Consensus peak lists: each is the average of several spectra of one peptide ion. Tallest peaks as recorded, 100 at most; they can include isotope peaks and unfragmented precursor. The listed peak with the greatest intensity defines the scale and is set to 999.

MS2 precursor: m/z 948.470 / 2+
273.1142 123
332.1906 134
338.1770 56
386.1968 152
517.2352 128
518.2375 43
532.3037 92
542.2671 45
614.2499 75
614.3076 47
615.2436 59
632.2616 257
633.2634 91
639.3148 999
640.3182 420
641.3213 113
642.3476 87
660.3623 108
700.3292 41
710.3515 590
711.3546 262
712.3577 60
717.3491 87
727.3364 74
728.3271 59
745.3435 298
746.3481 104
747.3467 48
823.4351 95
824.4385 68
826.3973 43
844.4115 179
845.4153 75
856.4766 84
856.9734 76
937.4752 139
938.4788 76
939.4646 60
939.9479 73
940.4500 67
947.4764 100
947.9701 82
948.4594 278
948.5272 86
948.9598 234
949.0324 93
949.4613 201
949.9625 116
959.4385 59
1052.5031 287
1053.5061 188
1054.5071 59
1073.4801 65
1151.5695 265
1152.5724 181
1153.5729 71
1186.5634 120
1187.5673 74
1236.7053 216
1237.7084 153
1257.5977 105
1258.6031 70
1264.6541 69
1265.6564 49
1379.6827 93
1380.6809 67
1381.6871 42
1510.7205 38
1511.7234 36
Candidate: SGQLMDIVDNIAPGFYR
Probability: 0.99
Modifications: none; Chemical formula: C84H130N22O26S; Bonds covered: 12 of 16; Stretches of unproven order: S1-Q3, G14-F15, Y16-R17
Fragment matches: 338.1770 -> y2; 542.2671 -> y4; 639.3148 -> y5; 710.3515 -> y6; 823.4351 -> y7; 937.4752 -> y8; 1052.5031 -> y9; 1151.5695 -> y10; 1264.6541 -> y11; 1379.6827 -> y12; 1510.7205 -> y13; 273.1142 -> b3; 386.1968 -> b4; 517.2352 -> b5; 632.2616 -> b6; 745.3435 -> b7; 844.4115 -> b8; 959.4385 -> b9; 1073.4801 -> b10; 1186.5634 -> b11; 1257.5977 -> b12; 614.2499 -> b6-H2O; 727.3364 -> b7-H2O; 728.3271 -> b7-NH3; 826.3973 -> b8-H2O; 717.3491 -> a7; 939.9479 -> p-NH3²⁺; 948.4594 -> p²⁺; 518.2375 -> b5 13C; 615.2436 -> b6-H2O 13C; 633.2634 -> b6 13C; 640.3182 -> y5 13C; 641.3213 -> y5 13C2; 711.3546 -> y6 13C; 712.3577 -> y6 13C2; 746.3481 -> b7 13C; 747.3467 -> b7 13C2; 824.4385 -> y7 13C; 845.4153 -> b8 13C; 938.4788 -> y8 13C; 940.4500 -> p-NH3²⁺ 13C; 948.9598 -> p²⁺ 13C; 949.4613 -> p²⁺ 13C2; 949.9625 -> p²⁺ 13C3; 1053.5061 -> y9 13C; 1054.5071 -> y9 13C2; 1152.5724 -> y10 13C; 1153.5729 -> y10 13C2; 1187.5673 -> b11 13C; 1258.6031 -> b12 13C; 1265.6564 -> y11 13C; 1380.6809 -> y12 13C; 1381.6871 -> y12 13C2; 1511.7234 -> y13 13C

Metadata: Material from Zea mays was analysed. The experiment used CID for fragmentation.